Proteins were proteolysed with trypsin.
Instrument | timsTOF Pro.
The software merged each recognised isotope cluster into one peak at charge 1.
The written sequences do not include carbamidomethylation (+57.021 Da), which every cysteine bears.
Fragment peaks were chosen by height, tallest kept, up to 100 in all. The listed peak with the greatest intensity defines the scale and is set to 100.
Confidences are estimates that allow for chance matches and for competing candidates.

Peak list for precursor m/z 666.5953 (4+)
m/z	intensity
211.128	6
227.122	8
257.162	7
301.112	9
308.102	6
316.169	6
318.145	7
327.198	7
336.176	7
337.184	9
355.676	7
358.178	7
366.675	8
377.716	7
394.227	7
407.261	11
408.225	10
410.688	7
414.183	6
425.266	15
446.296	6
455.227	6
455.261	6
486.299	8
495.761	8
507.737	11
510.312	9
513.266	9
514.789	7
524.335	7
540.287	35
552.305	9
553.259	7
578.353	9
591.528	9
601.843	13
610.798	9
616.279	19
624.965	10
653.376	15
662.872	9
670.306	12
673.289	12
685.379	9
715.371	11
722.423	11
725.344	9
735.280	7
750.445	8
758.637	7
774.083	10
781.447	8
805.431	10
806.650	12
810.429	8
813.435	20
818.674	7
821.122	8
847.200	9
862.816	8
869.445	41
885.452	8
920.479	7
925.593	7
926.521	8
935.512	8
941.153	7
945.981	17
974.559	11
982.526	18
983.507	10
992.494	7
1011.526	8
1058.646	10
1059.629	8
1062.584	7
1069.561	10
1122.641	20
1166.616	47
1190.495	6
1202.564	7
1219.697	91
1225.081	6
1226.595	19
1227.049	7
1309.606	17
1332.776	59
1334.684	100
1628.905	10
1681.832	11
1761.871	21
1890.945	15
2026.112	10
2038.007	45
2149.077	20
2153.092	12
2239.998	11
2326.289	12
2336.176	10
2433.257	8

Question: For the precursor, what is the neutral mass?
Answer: (m/z − 1.00728) × 4 = 2662.352 Da.

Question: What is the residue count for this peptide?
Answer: Residue count: 24.

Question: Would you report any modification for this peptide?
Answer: Modifications to report: none.

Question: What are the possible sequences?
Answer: LVDGQIFCLHGGLSPSIDTLDHIR [secure, 99%]

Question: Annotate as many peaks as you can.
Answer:
425.266,y_3+ +HIR
540.287,y_4+ +D
653.376,y_5+ +L
377.716,y_6++ +T
869.445,y_7+ +D
982.526,y_8+ +I
1069.561,y_9+ +S
1166.616,y_10+ +P
1890.945,y_17+
945.981,y_17++
2038.007,y_18+ +F
2336.176,y_21+ +GQI
513.266,b_5+
1681.832,b_16+
301.112,internal-DGQ

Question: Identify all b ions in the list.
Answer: b5 and b16.

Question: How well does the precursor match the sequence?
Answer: Theoretical m/z 666.5957; mass error -0.6 ppm.

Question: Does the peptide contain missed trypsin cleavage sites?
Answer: Missed cleavages: none.

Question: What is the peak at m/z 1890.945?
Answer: At m/z 1890.945 the ion is y_17+, which denotes the last 17 residues (CLHGGLSPSIDTLDHIR), charge 1+.